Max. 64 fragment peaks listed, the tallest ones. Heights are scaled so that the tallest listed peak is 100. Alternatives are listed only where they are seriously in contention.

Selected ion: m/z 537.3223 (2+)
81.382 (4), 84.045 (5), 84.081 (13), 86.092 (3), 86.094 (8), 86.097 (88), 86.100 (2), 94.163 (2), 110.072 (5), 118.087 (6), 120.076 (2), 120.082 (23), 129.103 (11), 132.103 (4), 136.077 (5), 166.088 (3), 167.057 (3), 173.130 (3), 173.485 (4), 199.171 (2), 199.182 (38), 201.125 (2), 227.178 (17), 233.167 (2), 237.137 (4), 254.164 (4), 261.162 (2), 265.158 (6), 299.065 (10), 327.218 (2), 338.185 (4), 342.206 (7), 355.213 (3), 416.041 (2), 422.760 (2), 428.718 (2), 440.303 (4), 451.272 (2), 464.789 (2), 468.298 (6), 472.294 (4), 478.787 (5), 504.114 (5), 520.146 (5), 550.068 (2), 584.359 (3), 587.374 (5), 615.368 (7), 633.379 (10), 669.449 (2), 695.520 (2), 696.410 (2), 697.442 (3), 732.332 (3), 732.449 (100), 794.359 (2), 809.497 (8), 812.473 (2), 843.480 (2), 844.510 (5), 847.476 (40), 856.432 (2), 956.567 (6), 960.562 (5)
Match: IIDPRTLFV
Posterior probability: 99%
Modified residues: none
Formula: C51H84N12O13
Monoisotopic mass: 1072.6281 Da
Backbone bonds with an ion: 6 of 8
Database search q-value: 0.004
From protein: Sideroflexin-5 (SFXN5, Q8TD22)
Position in protein: 47-55
Order not shown by the fragments: P4-T6
Marked peaks:
y6	732.45
immonium L/I	86.10
y7	847.48
a2	199.18
immonium F	120.08
b2	227.18
b7	809.50
internal PRTLF	615.37
b3	342.21
b8	956.57
y2	265.16
internal PRTL	468.30
y1	118.09
y8	960.56
b8^2	478.79
internal PR	254.16
internal PRT	355.21
internal LF-CO	233.17
b6	696.41
internal LF	261.16

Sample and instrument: Sample from Homo sapiens. Recorded for this sample: run type: fraction series; strain: SK-N-MC expressing HLA-A*02:01; material: cells; health: Ewing sarcoma; treatment: interferon gamma; dose: 100 IU/mL; time: 24 h; extract: HLA class I peptides (bb7.2 immunoprecipitation); fraction: 10. Sample preparation did not include digestion with a protease. MS/MS on Orbitrap Fusion, fragmentation by HCD.